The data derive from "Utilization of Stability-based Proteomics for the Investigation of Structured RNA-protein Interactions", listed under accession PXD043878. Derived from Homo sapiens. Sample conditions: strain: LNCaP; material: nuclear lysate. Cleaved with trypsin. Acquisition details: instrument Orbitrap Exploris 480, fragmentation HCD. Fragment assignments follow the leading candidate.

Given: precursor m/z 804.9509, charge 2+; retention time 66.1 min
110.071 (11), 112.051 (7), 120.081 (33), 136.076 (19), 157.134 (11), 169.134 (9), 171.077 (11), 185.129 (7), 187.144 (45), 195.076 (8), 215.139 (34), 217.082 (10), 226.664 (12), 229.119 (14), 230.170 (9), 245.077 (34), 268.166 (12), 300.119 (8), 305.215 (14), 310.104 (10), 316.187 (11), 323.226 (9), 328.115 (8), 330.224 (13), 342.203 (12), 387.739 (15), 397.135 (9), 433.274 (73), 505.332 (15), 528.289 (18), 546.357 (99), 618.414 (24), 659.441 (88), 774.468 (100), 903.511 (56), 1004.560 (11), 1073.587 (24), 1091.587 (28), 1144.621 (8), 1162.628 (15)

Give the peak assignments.
433.274,b1
546.357,b2
659.441,b3
774.468,b4
903.511,b5
1004.560,b6
1091.587,b7
1162.628,b8
215.139,y2-H2O
316.187,y3-H2O
1073.587,b7-H2O
1144.621,b8-H2O
157.134,internal AI-CO
185.129,internal AI
217.082,internal DE-CO
229.119,internal LD
245.077,internal DE
342.203,internal LLD
305.215,tag ion

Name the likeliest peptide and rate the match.
1) (+304.21)-QLLDETSAITLT | 0.99

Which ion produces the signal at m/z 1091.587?
Peak at m/z 1091.587, assigned b7: the first 7 residues (QLLDETS), charge 1+.

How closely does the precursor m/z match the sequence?
The computed m/z is 804.9544; the error is therefore -4.4 ppm.

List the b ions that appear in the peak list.
b1, b2, b3, b4, b5, b6, b7 and b8.

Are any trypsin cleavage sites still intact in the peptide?
None.